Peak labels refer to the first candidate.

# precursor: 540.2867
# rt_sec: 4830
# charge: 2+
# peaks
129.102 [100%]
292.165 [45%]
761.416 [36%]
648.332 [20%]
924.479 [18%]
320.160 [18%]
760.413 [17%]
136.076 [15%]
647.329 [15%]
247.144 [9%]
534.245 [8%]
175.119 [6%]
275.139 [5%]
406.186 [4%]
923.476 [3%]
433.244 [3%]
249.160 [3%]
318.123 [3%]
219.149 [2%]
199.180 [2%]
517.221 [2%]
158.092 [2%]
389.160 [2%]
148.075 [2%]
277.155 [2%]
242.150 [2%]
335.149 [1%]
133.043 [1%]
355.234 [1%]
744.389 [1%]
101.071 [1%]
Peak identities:
175.119  y1
335.149  y2
406.186  y3
534.245  y4
647.329  y5
760.413  y6
923.476  y7
320.160  b2
433.244  b3
158.092  y1-NH3
318.123  y2-NH3
389.160  y3-NH3
517.221  y4-NH3
129.102  a1
292.165  a2
242.150  internal-IQ
249.160  internal-YI-CO
277.155  internal-YI
355.234  internal-IIQ
101.071  imm Q
133.043  imm C(cam)
136.076  imm Y
Match: [+57.0215]-VYIIQAC[+57.0215]R
Confidence: good
Mods: carbamidomethylation on the N-terminus and carbamidomethylation on C7
Monoisotopic mass: 1078.5594 Da
Error: -0.5 ppm
Explained intensity: 72%
Cleavages seen: 7 of 7
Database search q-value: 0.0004
Species: Homo sapiens
Neutral mass: 1078.559 Da
Order not fixed by the main ion series: none

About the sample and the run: Sample from Homo sapiens. Conditions of this sample: material: skin stratum corneum (tape strip); clinical group: actinic keratosis lesion. Proteins were subjected to digestion with trypsin. Acquisition details: instrument Q Exactive, fragmentation HCD.